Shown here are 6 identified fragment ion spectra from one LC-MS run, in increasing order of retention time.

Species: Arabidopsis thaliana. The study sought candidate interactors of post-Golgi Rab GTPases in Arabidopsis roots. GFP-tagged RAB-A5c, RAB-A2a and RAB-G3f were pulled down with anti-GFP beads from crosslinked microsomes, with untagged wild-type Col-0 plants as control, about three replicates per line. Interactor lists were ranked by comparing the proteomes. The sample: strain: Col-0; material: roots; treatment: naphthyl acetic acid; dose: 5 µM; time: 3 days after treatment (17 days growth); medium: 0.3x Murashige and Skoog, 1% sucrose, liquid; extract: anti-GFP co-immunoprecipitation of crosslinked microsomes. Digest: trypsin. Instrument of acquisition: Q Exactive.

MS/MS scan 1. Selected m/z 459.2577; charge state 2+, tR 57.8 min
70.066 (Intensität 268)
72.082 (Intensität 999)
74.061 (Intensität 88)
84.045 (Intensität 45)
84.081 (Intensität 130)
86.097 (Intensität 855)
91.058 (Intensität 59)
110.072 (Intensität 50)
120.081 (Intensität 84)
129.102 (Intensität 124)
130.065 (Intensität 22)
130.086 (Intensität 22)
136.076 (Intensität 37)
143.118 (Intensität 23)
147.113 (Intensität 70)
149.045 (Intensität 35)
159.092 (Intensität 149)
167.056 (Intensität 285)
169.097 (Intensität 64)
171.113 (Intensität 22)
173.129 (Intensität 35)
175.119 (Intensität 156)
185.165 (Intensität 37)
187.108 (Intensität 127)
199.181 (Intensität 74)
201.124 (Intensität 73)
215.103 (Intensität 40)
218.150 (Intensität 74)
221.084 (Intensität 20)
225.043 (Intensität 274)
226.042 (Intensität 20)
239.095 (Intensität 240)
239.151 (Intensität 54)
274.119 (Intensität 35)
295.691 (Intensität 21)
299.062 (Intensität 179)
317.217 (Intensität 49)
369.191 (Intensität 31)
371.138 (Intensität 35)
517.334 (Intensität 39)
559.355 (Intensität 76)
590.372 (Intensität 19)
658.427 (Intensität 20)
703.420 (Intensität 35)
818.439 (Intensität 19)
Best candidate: VDWSLVAK
How sure: very strong, 99%
Runners-up: nothing close
Calculated monoisotopic mass: 916.5018 Da
Marked peaks:
70.066 (Intensität 268) "unknown"
72.082 (Intensität 999) "imm V"
74.061 (Intensität 88) "unknown"
84.045 (Intensität 45) "unknown"
84.081 (Intensität 130) "imm K-NH3"
86.097 (Intensität 855) "imm L/I"
91.058 (Intensität 59) "unknown"
110.072 (Intensität 50) "unknown"
120.081 (Intensität 84) "unknown"
129.102 (Intensität 124) "y1-H2O"
130.065 (Intensität 22) "unknown"
130.086 (Intensität 22) "y1-NH3"
136.076 (Intensität 37) "unknown"
143.118 (Intensität 23) "VA-CO internal"
147.113 (Intensität 70) "y1"
149.045 (Intensität 35) "unknown"
159.092 (Intensität 149) "imm W"
167.056 (Intensität 285) "unknown"
169.097 (Intensität 64) "unknown"
171.113 (Intensität 22) "VA internal"
173.129 (Intensität 35) "unknown"
175.119 (Intensität 156) "unknown"
185.165 (Intensität 37) "unknown"
187.108 (Intensität 127) "a2"
199.181 (Intensität 74) "unknown"
201.124 (Intensität 73) "y2-NH3"
215.103 (Intensität 40) "b2"
218.150 (Intensität 74) "y2"
221.084 (Intensität 20) "unknown"
225.043 (Intensität 274) "unknown"
226.042 (Intensität 20) "unknown"
239.095 (Intensität 240) "unknown"
239.151 (Intensität 54) "unknown"
274.119 (Intensität 35) "WS internal"
295.691 (Intensität 21) "unknown"
299.062 (Intensität 179) "unknown"
317.217 (Intensität 49) "y3"
369.191 (Intensität 31) "unknown"
371.138 (Intensität 35) "unknown"
517.334 (Intensität 39) "y5"
559.355 (Intensität 76) "unknown"
590.372 (Intensität 19) "unknown"
658.427 (Intensität 20) "unknown"
703.420 (Intensität 35) "y6"
818.439 (Intensität 19) "y7"

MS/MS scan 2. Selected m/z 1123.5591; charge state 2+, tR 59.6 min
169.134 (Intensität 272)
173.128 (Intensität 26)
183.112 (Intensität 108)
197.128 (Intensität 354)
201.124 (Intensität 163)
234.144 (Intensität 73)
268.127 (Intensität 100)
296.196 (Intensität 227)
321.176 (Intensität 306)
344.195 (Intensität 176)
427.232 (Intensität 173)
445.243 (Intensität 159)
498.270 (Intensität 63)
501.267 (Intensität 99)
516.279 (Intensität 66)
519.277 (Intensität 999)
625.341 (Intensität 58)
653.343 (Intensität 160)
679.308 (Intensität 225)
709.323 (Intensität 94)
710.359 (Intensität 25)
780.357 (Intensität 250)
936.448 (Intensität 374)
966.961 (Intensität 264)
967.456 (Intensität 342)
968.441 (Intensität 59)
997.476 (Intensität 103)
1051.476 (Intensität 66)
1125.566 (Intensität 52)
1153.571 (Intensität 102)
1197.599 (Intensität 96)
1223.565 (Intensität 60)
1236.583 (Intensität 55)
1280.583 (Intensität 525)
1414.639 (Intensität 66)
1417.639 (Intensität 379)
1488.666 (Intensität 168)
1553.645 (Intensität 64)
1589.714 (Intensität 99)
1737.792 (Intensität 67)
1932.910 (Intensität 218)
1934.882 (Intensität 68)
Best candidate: VTIPVFTAHGTADGVTC(cam)PTSSK
How sure: very strong, 99%
Runners-up: nothing close
Calculated monoisotopic mass: 2245.1049 Da
Marked peaks:
169.134 (Intensität 272) "PV-CO internal"
173.128 (Intensität 26) "a2"
183.112 (Intensität 108) "b2-H2O"
197.128 (Intensität 354) "PV internal"
201.124 (Intensität 163) "b2"
234.144 (Intensität 73) "y2"
268.127 (Intensität 100) "unknown"
296.196 (Intensität 227) "b3-H2O"
321.176 (Intensität 306) "y3"
344.195 (Intensität 176) "PVF internal"
427.232 (Intensität 173) "unknown"
445.243 (Intensität 159) "PVFT internal"
498.270 (Intensität 63) "unknown"
501.267 (Intensität 99) "y5-H2O"
516.279 (Intensität 66) "PVFTA internal"
519.277 (Intensität 999) "y5"
625.341 (Intensität 58) "unknown"
653.343 (Intensität 160) "PVFTAH internal"
679.308 (Intensität 225) "y6"
709.323 (Intensität 94) "y14++"
710.359 (Intensität 25) "unknown"
780.357 (Intensität 250) "y7"
936.448 (Intensität 374) "y9"
966.961 (Intensität 264) "y19++"
967.456 (Intensität 342) "y19++ isotope"
968.441 (Intensität 59) "unknown"
997.476 (Intensität 103) "unknown"
1051.476 (Intensität 66) "y10"
1125.566 (Intensität 52) "unknown"
1153.571 (Intensität 102) "unknown"
1197.599 (Intensität 96) "unknown"
1223.565 (Intensität 60) "y12"
1236.583 (Intensität 55) "unknown"
1280.583 (Intensität 525) "y13"
1414.639 (Intensität 66) "unknown"
1417.639 (Intensität 379) "y14"
1488.666 (Intensität 168) "y15"
1553.645 (Intensität 64) "unknown"
1589.714 (Intensität 99) "y16"
1737.792 (Intensität 67) "unknown"
1932.910 (Intensität 218) "y19"
1934.882 (Intensität 68) "unknown"

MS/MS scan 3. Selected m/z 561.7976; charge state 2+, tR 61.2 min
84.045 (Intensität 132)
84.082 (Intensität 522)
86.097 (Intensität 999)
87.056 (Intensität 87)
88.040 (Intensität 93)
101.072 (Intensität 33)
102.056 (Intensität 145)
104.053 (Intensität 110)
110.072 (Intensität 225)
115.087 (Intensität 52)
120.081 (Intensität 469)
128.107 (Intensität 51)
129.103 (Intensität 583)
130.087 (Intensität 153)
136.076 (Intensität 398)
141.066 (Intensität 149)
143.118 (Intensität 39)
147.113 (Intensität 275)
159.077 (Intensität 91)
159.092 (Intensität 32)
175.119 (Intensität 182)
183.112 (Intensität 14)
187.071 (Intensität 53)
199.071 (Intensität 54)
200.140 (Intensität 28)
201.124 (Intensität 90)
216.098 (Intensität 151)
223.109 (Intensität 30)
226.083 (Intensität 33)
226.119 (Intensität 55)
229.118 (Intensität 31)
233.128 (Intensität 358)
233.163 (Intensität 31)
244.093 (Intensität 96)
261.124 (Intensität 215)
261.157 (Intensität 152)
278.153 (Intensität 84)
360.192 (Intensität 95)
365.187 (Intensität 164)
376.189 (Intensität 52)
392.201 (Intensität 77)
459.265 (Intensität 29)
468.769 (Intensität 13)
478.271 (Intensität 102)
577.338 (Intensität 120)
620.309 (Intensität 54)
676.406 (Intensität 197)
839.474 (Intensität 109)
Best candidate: ADPYVVLSMK
How sure: very strong, 99%
Runners-up: nothing close
Calculated monoisotopic mass: 1121.5791 Da
Marked peaks:
84.045 (Intensität 132) "unknown"
84.082 (Intensität 522) "imm K-NH3"
86.097 (Intensität 999) "imm L/I"
87.056 (Intensität 87) "unknown"
88.040 (Intensität 93) "imm D"
101.072 (Intensität 33) "unknown"
102.056 (Intensität 145) "unknown"
104.053 (Intensität 110) "imm M"
110.072 (Intensität 225) "unknown"
115.087 (Intensität 52) "unknown"
120.081 (Intensität 469) "unknown"
128.107 (Intensität 51) "unknown"
129.103 (Intensität 583) "y1-H2O"
130.087 (Intensität 153) "y1-NH3"
136.076 (Intensität 398) "imm Y"
141.066 (Intensität 149) "unknown"
143.118 (Intensität 39) "unknown"
147.113 (Intensität 275) "y1"
159.077 (Intensität 91) "a2"
159.092 (Intensität 32) "unknown"
175.119 (Intensität 182) "unknown"
183.112 (Intensität 14) "LS-H2O internal"
187.071 (Intensität 53) "b2"
199.071 (Intensität 54) "unknown"
200.140 (Intensität 28) "unknown"
201.124 (Intensität 90) "LS internal"
216.098 (Intensität 151) "unknown"
223.109 (Intensität 30) "unknown"
226.083 (Intensität 33) "unknown"
226.119 (Intensität 55) "unknown"
229.118 (Intensität 31) "unknown"
233.128 (Intensität 358) "unknown"
233.163 (Intensität 31) "unknown"
244.093 (Intensität 96) "unknown"
261.124 (Intensität 215) "y2-NH3"
261.157 (Intensität 152) "unknown"
278.153 (Intensität 84) "y2"
360.192 (Intensität 95) "PYV internal"
365.187 (Intensität 164) "y3"
376.189 (Intensität 52) "unknown"
392.201 (Intensität 77) "unknown"
459.265 (Intensität 29) "unknown"
468.769 (Intensität 13) "y8++"
478.271 (Intensität 102) "y4"
577.338 (Intensität 120) "y5"
620.309 (Intensität 54) "unknown"
676.406 (Intensität 197) "y6"
839.474 (Intensität 109) "y7"

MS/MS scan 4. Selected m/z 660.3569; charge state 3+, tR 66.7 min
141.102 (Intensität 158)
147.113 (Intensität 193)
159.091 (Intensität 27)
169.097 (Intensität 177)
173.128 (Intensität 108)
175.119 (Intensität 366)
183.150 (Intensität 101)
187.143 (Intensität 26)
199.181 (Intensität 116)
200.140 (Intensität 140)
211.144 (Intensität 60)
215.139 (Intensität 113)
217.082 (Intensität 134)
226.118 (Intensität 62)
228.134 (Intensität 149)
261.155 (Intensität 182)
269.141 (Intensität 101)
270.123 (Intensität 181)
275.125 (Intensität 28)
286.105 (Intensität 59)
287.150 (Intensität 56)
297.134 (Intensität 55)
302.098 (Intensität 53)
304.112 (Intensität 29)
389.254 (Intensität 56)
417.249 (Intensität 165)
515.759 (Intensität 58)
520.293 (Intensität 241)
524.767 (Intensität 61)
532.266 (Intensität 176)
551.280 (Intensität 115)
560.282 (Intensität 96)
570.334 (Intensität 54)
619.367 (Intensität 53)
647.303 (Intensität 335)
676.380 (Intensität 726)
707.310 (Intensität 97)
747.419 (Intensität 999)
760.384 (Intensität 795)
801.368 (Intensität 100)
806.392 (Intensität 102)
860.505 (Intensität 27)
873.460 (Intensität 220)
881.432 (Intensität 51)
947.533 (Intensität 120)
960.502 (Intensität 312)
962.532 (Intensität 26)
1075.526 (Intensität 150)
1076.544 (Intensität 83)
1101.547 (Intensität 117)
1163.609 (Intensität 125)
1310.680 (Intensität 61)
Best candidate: APIIHHFSESIAGVMTIR
How sure: very strong, 99%
Runners-up: nothing close
Calculated monoisotopic mass: 1978.0459 Da
Marked peaks:
141.102 (Intensität 158) "a2"
147.113 (Intensität 193) "unknown"
159.091 (Intensität 27) "unknown"
169.097 (Intensität 177) "b2"
173.128 (Intensität 108) "unknown"
175.119 (Intensität 366) "y1"
183.150 (Intensität 101) "PI-CO internal"
187.143 (Intensität 26) "TI-CO internal"
199.181 (Intensität 116) "unknown"
200.140 (Intensität 140) "unknown"
211.144 (Intensität 60) "PI internal"
215.139 (Intensität 113) "TI internal"
217.082 (Intensität 134) "SE internal"
226.118 (Intensität 62) "unknown"
228.134 (Intensität 149) "AGV internal"
261.155 (Intensität 182) "unknown"
269.141 (Intensität 101) "unknown"
270.123 (Intensität 181) "unknown"
275.125 (Intensität 28) "HH internal"
286.105 (Intensität 59) "SES-H2O internal"
287.150 (Intensität 56) "unknown"
297.134 (Intensität 55) "unknown"
302.098 (Intensität 53) "unknown"
304.112 (Intensität 29) "SES internal"
389.254 (Intensität 56) "y3"
417.249 (Intensität 165) "unknown"
515.759 (Intensität 58) "unknown"
520.293 (Intensität 241) "y4"
524.767 (Intensität 61) "unknown"
532.266 (Intensität 176) "unknown"
551.280 (Intensität 115) "b10-H2O++"
560.282 (Intensität 96) "b10++"
570.334 (Intensität 54) "unknown"
619.367 (Intensität 53) "y5"
647.303 (Intensität 335) "unknown"
676.380 (Intensität 726) "y6"
707.310 (Intensität 97) "unknown"
747.419 (Intensität 999) "y7"
760.384 (Intensität 795) "unknown"
801.368 (Intensität 100) "unknown"
806.392 (Intensität 102) "unknown"
860.505 (Intensität 27) "y8"
873.460 (Intensität 220) "unknown"
881.432 (Intensität 51) "unknown"
947.533 (Intensität 120) "y9"
960.502 (Intensität 312) "unknown"
962.532 (Intensität 26) "unknown"
1075.526 (Intensität 150) "unknown"
1076.544 (Intensität 83) "unknown"
1101.547 (Intensität 117) "b10-H2O"
1163.609 (Intensität 125) "y11"
1310.680 (Intensität 61) "y12"
Looks chimeric with: GSTDSILDDLER, charge 2, m/z 660.82; its peaks: y3 at 417.25, y5 at 647.30, y6 at 760.38, y8 at 960.50, y9 at 1075.53

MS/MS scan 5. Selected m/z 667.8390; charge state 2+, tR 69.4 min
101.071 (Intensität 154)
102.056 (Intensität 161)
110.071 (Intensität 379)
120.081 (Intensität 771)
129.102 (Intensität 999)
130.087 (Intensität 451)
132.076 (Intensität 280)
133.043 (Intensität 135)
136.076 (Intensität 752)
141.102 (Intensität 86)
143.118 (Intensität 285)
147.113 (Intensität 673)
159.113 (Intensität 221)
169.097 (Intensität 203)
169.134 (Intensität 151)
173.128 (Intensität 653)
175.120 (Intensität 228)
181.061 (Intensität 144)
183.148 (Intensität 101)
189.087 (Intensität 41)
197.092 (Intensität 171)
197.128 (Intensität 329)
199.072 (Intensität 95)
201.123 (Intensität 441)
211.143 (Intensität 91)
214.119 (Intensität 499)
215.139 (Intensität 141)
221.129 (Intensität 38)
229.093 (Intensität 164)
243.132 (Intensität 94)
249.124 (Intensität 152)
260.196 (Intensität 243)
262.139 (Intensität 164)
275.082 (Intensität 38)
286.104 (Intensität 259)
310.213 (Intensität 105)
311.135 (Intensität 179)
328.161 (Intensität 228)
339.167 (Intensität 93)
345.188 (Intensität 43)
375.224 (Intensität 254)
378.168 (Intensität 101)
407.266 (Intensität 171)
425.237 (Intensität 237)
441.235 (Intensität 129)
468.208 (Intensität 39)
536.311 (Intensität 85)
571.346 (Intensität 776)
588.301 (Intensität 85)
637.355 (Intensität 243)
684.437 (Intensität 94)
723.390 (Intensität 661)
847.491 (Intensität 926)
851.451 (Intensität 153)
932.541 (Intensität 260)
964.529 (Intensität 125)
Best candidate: VNNC(cam)PLTEFLK
How sure: very strong, 99%
Runners-up: nothing close
Calculated monoisotopic mass: 1333.6700 Da
Marked peaks:
101.071 (Intensität 154) "unknown"
102.056 (Intensität 161) "imm E"
110.071 (Intensität 379) "unknown"
120.081 (Intensität 771) "imm F"
129.102 (Intensität 999) "y1-H2O"
130.087 (Intensität 451) "y1-NH3"
132.076 (Intensität 280) "unknown"
133.043 (Intensität 135) "imm C(cam)"
136.076 (Intensität 752) "unknown"
141.102 (Intensität 86) "unknown"
143.118 (Intensität 285) "unknown"
147.113 (Intensität 673) "y1"
159.113 (Intensität 221) "unknown"
169.097 (Intensität 203) "unknown"
169.134 (Intensität 151) "unknown"
173.128 (Intensität 653) "unknown"
175.120 (Intensität 228) "unknown"
181.061 (Intensität 144) "unknown"
183.148 (Intensität 101) "unknown"
189.087 (Intensität 41) "unknown"
197.092 (Intensität 171) "b2-NH3"
197.128 (Intensität 329) "unknown"
199.072 (Intensität 95) "unknown"
201.123 (Intensität 441) "unknown"
211.143 (Intensität 91) "unknown"
214.119 (Intensität 499) "b2"
215.139 (Intensität 141) "unknown"
221.129 (Intensität 38) "unknown"
229.093 (Intensität 164) "unknown"
243.132 (Intensität 94) "unknown"
249.124 (Intensität 152) "unknown"
260.196 (Intensität 243) "y2"
262.139 (Intensität 164) "unknown"
275.082 (Intensität 38) "unknown"
286.104 (Intensität 259) "unknown"
310.213 (Intensität 105) "unknown"
311.135 (Intensität 179) "b3-NH3"
328.161 (Intensität 228) "b3"
339.167 (Intensität 93) "unknown"
345.188 (Intensität 43) "unknown"
375.224 (Intensität 254) "unknown"
378.168 (Intensität 101) "TEF internal"
407.266 (Intensität 171) "y3"
425.237 (Intensität 237) "unknown"
441.235 (Intensität 129) "PLTE internal"
468.208 (Intensität 39) "unknown"
536.311 (Intensität 85) "y4"
571.346 (Intensität 776) "unknown"
588.301 (Intensität 85) "PLTEF internal"
637.355 (Intensität 243) "y5"
684.437 (Intensität 94) "unknown"
723.390 (Intensität 661) "unknown"
847.491 (Intensität 926) "y7"
851.451 (Intensität 153) "unknown"
932.541 (Intensität 260) "unknown"
964.529 (Intensität 125) "unknown"

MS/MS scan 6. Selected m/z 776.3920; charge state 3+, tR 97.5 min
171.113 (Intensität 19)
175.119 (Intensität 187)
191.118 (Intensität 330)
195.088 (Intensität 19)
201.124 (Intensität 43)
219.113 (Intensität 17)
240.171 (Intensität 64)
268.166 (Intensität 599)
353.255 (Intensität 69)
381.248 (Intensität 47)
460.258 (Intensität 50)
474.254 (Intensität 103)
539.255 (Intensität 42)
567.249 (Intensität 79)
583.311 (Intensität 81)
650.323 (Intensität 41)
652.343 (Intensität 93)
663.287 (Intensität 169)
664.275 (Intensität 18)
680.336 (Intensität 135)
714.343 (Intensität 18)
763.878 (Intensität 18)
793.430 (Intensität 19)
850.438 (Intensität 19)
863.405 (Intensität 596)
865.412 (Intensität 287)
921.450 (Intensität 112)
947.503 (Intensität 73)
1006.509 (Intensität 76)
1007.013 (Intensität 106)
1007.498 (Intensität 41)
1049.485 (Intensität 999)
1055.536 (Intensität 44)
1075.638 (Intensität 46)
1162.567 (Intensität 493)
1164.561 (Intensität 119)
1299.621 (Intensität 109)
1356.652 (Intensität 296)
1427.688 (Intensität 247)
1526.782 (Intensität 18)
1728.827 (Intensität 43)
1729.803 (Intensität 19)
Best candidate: AFPGLLSDVAGHLWSLC(cam)QAER
How sure: very strong, 99%
Runners-up: nothing close
Calculated monoisotopic mass: 2326.1528 Da
Marked peaks:
171.113 (Intensität 19) "GL internal"
175.119 (Intensität 187) "y1"
191.118 (Intensität 330) "a2"
195.088 (Intensität 19) "GH internal"
201.124 (Intensität 43) "LS internal"
219.113 (Intensität 17) "b2"
240.171 (Intensität 64) "unknown"
268.166 (Intensität 599) "PGL internal"
353.255 (Intensität 69) "unknown"
381.248 (Intensität 47) "PGLL internal"
460.258 (Intensität 50) "unknown"
474.254 (Intensität 103) "unknown"
539.255 (Intensität 42) "unknown"
567.249 (Intensität 79) "unknown"
583.311 (Intensität 81) "b12++"
650.323 (Intensität 41) "y10++"
652.343 (Intensität 93) "unknown"
663.287 (Intensität 169) "y5"
664.275 (Intensität 18) "unknown"
680.336 (Intensität 135) "unknown"
714.343 (Intensität 18) "y12++"
763.878 (Intensität 18) "y13++"
793.430 (Intensität 19) "unknown"
850.438 (Intensität 19) "unknown"
863.405 (Intensität 596) "y7"
865.412 (Intensität 287) "unknown"
921.450 (Intensität 112) "y16++"
947.503 (Intensität 73) "unknown"
1006.509 (Intensität 76) "y18++"
1007.013 (Intensität 106) "y18++ isotope"
1007.498 (Intensität 41) "unknown"
1049.485 (Intensität 999) "y8"
1055.536 (Intensität 44) "unknown"
1075.638 (Intensität 46) "unknown"
1162.567 (Intensität 493) "y9"
1164.561 (Intensität 119) "unknown"
1299.621 (Intensität 109) "y10"
1356.652 (Intensität 296) "y11"
1427.688 (Intensität 247) "y12"
1526.782 (Intensität 18) "y13"
1728.827 (Intensität 43) "y15"
1729.803 (Intensität 19) "unknown"